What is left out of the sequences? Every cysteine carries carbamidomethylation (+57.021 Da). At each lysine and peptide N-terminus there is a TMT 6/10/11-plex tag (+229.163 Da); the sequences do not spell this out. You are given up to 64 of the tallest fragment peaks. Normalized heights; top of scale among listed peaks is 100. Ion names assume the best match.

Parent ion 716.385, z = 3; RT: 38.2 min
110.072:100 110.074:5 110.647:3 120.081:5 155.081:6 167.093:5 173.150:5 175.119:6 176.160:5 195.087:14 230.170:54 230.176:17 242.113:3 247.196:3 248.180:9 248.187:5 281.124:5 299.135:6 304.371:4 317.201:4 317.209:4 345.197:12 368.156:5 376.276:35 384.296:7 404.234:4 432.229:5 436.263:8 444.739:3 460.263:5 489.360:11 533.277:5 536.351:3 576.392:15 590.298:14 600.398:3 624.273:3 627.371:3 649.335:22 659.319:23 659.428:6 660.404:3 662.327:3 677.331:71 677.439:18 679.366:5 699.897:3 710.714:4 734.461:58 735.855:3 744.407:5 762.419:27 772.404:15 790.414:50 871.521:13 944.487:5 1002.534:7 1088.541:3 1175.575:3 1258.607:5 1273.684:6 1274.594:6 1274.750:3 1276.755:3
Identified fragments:
110.07 → H immonium
155.08 → int(PG)
167.09 → int(HG-CO)
195.09 → int(HG)
230.17 → tag ion
242.11 → int(PGS)
299.14 → int(PGSG)
317.20 → a1
345.20 → b1
376.28 → y1
404.23 → a2
432.23 → b2
436.26 → y6^2+
489.36 → y2
533.28 → b3
576.39 → y3
590.30 → b4
649.34 → a5
659.32 → b5-H2O
659.43 → y4-H2O
677.33 → b5
677.44 → y4
679.37 → y12^2+
710.71 → p-NH3^3+
734.46 → y5
735.86 → b14^2+
762.42 → a6
772.40 → b6-H2O
790.41 → b6
871.52 → y6
944.49 → b8
1088.54 → b10
1175.58 → b11
1258.61 → b12-H2O
Suggested sequence: DSTGSLPGSGSTHGTSLK
Est. probability: 99%
Lower-ranked matches: -
Intensity explained: 81%
Residues whose order the peaks leave open: P7-G8, S9-G10

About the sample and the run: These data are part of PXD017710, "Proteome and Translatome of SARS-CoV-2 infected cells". The biological source of the sample is Homo sapiens. Recorded for this sample: run type: fraction series; material: cells; fraction: 8. Proteins were digested with trypsin. These are HCD spectra acquired on Q Exactive HF.